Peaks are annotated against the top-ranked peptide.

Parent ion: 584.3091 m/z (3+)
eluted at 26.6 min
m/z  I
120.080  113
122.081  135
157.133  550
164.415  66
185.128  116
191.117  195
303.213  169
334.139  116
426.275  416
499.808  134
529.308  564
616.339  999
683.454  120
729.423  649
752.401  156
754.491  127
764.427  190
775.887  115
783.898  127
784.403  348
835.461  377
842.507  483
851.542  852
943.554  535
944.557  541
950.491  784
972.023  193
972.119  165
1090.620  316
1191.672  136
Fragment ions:
ion	m/z
y2	303.213
y4	529.308
y5	616.339
y6	729.423
y7	842.507
y8	943.554
y9	1090.620
y10	1191.672
y13(2+)	783.898
b2	185.128
a2	157.133
immonium F	120.080
y8+i	944.557
Likeliest peptide: AINNM[Oxidation]TFTLLSPEKR (prob. 99%)
PTMs: oxidation on M5
Molecular formula: C76H127N21O24S
Theoretical neutral mass: 1749.9084 Da
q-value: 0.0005
Source protein: Uncharacterized protein (SS50377_12664, V6LSD0)
Observed mass: 1749.905 Da
Residues whose order the peaks leave open: A1-I2, N3-M5, P12-E13, K14-R15
Probably mixed in: AFDAGAQFTLK (2+, m/z 584.80): b3 334.139, y7 764.427, y8 835.461, y9 950.491

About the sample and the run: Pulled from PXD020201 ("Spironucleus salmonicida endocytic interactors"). Sample: Spironucleus salmonicida. The protein sample was treated with trypsin for digestion. The mass spectrometer was Orbitrap Fusion Lumos.